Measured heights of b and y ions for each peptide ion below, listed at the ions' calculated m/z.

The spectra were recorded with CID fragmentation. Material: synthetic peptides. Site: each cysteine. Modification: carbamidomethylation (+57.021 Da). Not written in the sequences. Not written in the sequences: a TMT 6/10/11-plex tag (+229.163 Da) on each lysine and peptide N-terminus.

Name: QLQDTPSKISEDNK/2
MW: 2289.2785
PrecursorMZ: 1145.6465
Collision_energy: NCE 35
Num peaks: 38
358.229 8 b1
376.276 7 y1
471.313 12 b2
490.319 36 y2
599.371 8 b3
605.346 6 y3
678.898 4 b8++
689.901 3 y8++
714.398 100 b4
734.388 4 y4
735.440 2 b9++
738.427 7 y9++
778.956 5 b10++
788.951 55 y10++
815.446 26 b5
821.420 25 y5
843.477 3 b11++
846.464 4 y11++
900.991 43 b12++
910.494 2 y12++
912.499 1 b6
934.504 13 y6
958.012 14 b13++
967.036 18 y13++
999.531 5 b7
1291.762 4 y7
1356.789 7 b8
1378.794 6 y8
1469.873 14 b9
1475.847 34 y9
1556.905 2 b10
1576.895 60 y10
1685.947 8 b11
1691.922 8 y11
1800.974 38 b12
1819.980 4 y12
1915.017 4 b13
1933.064 5 y13

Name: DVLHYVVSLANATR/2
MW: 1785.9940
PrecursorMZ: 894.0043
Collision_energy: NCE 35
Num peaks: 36
345.197 49 b1
347.204 7 y3
416.238 20 y8++
444.266 49 b2
461.247 6 y4
528.308 12 b7++
532.284 12 y5
547.304 1 y10++
557.350 73 b3
571.824 6 b8++
615.833 9 y11++
628.366 4 b9++
645.368 11 y6
663.885 6 b10++
672.375 1 y12++
694.409 64 b4
720.906 9 b11++
721.909 9 y13++
732.400 45 y7
756.425 13 b12++
806.948 5 b13++
831.468 53 y8
857.472 52 b5
930.537 71 y9
956.540 41 b6
1055.609 24 b7
1093.600 100 y10
1142.641 7 b8
1230.659 99 y11
1255.725 3 b9
1326.762 10 b10
1343.743 43 y12
1440.805 3 b11
1442.811 22 y13
1511.842 2 b12
1612.890 7 b13

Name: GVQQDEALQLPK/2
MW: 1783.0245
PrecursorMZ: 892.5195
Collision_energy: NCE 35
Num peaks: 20
287.192 3 b1
376.276 14 y1
386.260 6 b2
473.328 100 y2
514.319 9 b3
586.413 19 y3
642.377 9 b4
714.471 12 y4
757.404 50 b5
827.555 10 y5
886.447 2 b6
898.592 5 y6
957.484 21 b7
1027.635 25 y7
1070.568 25 b8
1142.662 7 y8
1198.627 51 b9
1270.720 4 y9
1311.711 66 b10
1398.779 5 y10

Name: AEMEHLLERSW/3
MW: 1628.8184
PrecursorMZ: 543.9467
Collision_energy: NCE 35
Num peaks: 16
402.224 1 y6++
414.200 100 b5++
430.250 8 b2
448.230 5 y3
470.742 47 b6++
527.284 7 b7++
561.290 5 b3
577.273 16 y4
591.805 2 b8++
600.795 5 y9++
669.856 2 b9++
690.357 86 y5
713.372 2 b10++
803.441 27 y6
827.392 6 b5
940.476 2 b6

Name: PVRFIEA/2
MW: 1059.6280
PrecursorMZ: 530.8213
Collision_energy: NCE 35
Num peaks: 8
365.234 22 b4++
421.776 33 b5++
426.291 11 b2
486.297 100 b6++
582.393 6 b3
635.351 3 y5
734.420 3 y6
842.545 8 b5

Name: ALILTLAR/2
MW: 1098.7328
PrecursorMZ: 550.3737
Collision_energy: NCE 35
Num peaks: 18
175.119 50 y1
230.648 62 y4++
246.156 6 y2
287.190 1 y5++
301.207 69 b1
343.732 3 y6++
359.240 8 y3
400.274 1 y7++
414.291 66 b2
460.288 34 y4
527.375 89 b3
573.372 47 y5
640.460 85 b4
686.456 69 y6
741.507 100 b5
799.540 96 y7
854.591 53 b6
925.628 90 b7

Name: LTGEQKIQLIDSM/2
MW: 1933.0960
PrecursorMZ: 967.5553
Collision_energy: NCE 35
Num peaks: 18
343.254 3 b1
444.302 2 b2
558.345 5 b6++
614.887 9 b7++
630.366 4 b4
678.916 33 b8++
735.458 36 b9++
758.425 2 b5
792.000 31 b10++
849.514 100 b11++
893.030 16 b12++
1115.682 2 b6
1176.686 1 y8
1228.767 3 b7
1304.745 2 y9
1356.825 2 b8
1490.809 1 y11
1591.856 2 y12

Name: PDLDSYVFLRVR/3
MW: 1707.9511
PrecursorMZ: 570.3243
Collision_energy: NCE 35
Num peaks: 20
175.119 4 y1
274.187 1 y2
345.724 3 y5++
395.258 3 y6++
430.288 1 y3
442.250 15 b2
476.790 2 y7++
520.306 100 y8++
543.373 4 y4
555.334 8 b3
634.362 29 y10++
670.361 33 b4
690.441 6 y5
691.875 4 y11++
718.393 19 b10++
757.393 8 b5
767.927 17 b11++
789.509 1 y6
920.456 7 b6
1019.525 3 b7